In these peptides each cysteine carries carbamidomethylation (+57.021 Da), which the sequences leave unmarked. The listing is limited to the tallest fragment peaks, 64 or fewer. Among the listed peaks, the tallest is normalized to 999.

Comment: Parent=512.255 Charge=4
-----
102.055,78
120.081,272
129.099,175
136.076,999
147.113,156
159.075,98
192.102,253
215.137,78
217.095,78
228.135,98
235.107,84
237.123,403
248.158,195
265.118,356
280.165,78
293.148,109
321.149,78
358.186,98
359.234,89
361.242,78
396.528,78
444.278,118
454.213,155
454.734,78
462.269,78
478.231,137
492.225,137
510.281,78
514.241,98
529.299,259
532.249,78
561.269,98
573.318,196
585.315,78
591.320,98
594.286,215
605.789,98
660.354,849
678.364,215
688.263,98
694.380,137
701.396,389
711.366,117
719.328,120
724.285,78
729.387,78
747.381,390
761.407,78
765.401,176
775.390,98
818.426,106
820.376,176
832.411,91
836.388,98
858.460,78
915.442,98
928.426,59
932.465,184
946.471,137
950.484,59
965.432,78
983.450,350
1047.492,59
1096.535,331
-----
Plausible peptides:
1. YTGDGKVDFLNASSETITK | 0.99
Modifications: none
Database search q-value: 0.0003
Neutral mass: 2044.991 Da
Ions assigned: 102.055 [E immonium], 120.081 [F immonium], 136.076 [Y immonium], 147.113 [y1], 159.075 [int(TG)], 228.135 [int(LN)], 237.123 [a2], 248.158 [y2], 265.118 [b2], 361.242 [y3], 444.278 [y4-H2O], 492.225 [b9++], 573.318 [y5-H2O], 605.789 [b11++], 660.354 [y6-H2O], 678.364 [y6], 719.328 [b14-H2O++], 747.381 [y7-H2O], 765.401 [y7], 818.426 [y8-H2O], 836.388 [b8], 932.465 [y9-H2O], 950.484 [y9], 965.432 [b9-H2O], 983.450 [b9], 1096.535 [b10]

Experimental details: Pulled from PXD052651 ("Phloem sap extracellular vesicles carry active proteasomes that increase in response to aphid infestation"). The biological material was derived from Cucumis melo var. momordica. Sample details: material: phloem sap extracellular vesicles. Protein digestion was performed with trypsin. Instrument used: TripleTOF 5600.